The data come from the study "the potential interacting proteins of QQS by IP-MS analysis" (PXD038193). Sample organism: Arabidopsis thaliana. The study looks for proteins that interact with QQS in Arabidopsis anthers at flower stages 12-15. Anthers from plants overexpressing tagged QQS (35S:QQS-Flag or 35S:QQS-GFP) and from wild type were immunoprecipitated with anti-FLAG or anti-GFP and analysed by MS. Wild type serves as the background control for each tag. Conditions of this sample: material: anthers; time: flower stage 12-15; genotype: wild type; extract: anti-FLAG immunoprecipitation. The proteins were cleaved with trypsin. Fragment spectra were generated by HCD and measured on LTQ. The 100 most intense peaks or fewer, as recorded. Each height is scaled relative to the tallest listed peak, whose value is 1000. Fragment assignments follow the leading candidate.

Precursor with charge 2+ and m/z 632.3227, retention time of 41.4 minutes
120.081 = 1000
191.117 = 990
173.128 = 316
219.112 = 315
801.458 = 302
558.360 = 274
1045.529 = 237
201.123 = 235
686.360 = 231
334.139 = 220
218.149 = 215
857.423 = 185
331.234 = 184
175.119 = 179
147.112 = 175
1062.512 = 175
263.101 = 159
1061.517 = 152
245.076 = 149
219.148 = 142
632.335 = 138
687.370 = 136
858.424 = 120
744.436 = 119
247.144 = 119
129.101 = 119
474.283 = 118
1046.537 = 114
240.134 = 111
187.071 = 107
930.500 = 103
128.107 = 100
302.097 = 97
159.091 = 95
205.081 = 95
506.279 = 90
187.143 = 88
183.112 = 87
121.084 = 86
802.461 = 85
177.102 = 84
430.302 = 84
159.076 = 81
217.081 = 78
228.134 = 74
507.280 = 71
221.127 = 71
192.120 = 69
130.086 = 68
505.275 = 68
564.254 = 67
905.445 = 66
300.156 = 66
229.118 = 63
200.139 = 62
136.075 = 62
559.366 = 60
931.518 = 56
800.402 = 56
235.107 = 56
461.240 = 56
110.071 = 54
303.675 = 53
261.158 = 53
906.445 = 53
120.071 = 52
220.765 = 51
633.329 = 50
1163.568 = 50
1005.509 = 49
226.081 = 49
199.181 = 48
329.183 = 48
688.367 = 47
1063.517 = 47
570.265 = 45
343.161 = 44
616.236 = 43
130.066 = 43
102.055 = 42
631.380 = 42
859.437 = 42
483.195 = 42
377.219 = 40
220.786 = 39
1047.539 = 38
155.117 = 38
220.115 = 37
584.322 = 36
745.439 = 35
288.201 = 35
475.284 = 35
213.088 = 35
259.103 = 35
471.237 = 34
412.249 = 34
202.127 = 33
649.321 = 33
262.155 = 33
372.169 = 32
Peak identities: y1 +K (147.112), y2 +A (218.149), y3 +I (331.234), y4 +V (430.302), y6 +GA (558.360), y7 +W (744.436), y8 +G (801.458), y9 +E (930.500), y10 +D (1045.529), b2 +AF (219.112), b3 +D (334.139), y1-18 (129.101), y1-17 (130.086), y2-18 (200.139), y2-17 (201.123), a2 (191.117), int EG-28 (159.076), int EG (187.071), int DE-28 (217.081), int GAV (228.134), int FD-28 (235.107), int DE (245.076), int FD (263.101), int DEG (302.097), int GWGA (372.169), imm(E) (102.055), imm(F) (120.081), imm(W) (159.091), imm(F) isotope (121.084), a2 isotope (192.120), y2-17 isotope (202.127), b2 isotope (220.115), y6 isotope (559.366), y7 isotope (745.439), y8 isotope (802.461), y10 isotope (1046.537), y10 2nd isotope (1047.539)
Call: AFDEGWGAVIAK
Match probability: 0.99
Modifications: none | Mass error: +1.0 ppm | Matched intensity: 56% | Bonds covered: 9 of 11 | Precursor neutral mass: 1262.631 Da | Residues the ladder does not order: A1-F2, G7-A8